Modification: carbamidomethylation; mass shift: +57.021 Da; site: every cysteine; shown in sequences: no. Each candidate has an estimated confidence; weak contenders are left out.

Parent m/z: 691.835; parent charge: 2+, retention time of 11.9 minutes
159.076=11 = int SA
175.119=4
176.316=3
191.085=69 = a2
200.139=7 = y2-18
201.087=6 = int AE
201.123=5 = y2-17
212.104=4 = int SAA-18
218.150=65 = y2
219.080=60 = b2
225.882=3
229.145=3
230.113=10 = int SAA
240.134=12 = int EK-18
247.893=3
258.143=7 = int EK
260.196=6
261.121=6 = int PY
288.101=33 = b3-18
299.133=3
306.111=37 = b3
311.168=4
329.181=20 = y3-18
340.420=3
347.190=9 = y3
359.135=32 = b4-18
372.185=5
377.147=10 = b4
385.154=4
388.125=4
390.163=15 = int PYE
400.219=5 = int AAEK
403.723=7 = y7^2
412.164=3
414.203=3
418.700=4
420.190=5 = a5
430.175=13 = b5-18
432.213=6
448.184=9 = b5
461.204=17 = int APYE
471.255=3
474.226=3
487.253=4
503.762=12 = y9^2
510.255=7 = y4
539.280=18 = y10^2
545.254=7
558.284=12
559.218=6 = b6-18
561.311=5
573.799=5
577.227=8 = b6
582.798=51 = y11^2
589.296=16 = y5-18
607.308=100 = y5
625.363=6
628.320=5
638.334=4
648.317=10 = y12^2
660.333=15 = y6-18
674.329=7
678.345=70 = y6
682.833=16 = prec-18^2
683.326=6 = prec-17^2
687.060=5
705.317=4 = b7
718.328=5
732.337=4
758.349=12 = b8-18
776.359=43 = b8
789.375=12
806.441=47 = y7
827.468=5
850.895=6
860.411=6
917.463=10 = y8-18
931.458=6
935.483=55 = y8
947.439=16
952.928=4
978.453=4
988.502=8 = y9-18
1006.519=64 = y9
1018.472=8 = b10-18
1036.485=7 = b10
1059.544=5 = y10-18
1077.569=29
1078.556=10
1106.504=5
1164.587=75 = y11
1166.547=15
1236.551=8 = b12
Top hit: SMSAAEKAPYEAK
How sure: 99%
Modifications: none
Chemical formula: C59H95N15O21S
Theoretical neutral mass: 1381.6548 Da
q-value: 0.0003
Neutral mass: 1381.655 Da
Residues the ladder does not order: none

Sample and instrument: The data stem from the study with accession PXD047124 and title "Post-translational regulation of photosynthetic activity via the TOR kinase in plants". The sample was taken from Nicotiana benthamiana. Sample details: material: leaf; treatment: vehicle (DMSO). The protein sample was treated with trypsin for digestion. Data were collected with HCD fragmentation on Q Exactive.